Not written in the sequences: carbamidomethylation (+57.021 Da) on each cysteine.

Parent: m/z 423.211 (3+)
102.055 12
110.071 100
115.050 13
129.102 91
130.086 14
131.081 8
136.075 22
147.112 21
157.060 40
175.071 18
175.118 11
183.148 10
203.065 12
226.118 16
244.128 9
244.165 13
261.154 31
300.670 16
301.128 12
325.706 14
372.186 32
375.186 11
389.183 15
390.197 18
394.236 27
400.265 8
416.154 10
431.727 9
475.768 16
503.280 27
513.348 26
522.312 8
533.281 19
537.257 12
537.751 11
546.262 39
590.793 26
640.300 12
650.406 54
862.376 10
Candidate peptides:
- SDDYHHLRPK | 0.99
PTMs: none
Elemental formula: C55H82N18O17
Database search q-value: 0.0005
Source protein: Uncharacterized methyltransferase-like C25B8.10 isoform X1 (LOC116290376, A0A6P8H9Y5)
Protein positions: 34-43
Measured neutral mass: 1266.611 Da
Peaks accounted for: {"Imm-H": 110.071, "y1-H2O": 129.102, "y5": 650.406, "y6^2+": 394.236, "y4": 513.348, "y9^2+": 590.793, "Imm-Y": 136.075, "y1": 147.112, "y8^2+": 533.281, "a2": 175.071, "y7^2+": 475.768, "y1-NH3": 130.086, "y5^2+": 325.706, "y2": 244.165, "b2": 203.065, "int YH": 301.128, "int DYH": 416.154, "y3": 400.265}

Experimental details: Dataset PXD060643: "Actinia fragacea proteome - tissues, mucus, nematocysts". Organism of origin: Actinia fragacea. Experimental condition: extract: SDT buffer protein extract, trypsin digest. The peptides come from proteins digested with trypsin. Analysis was carried out on Q Exactive HF.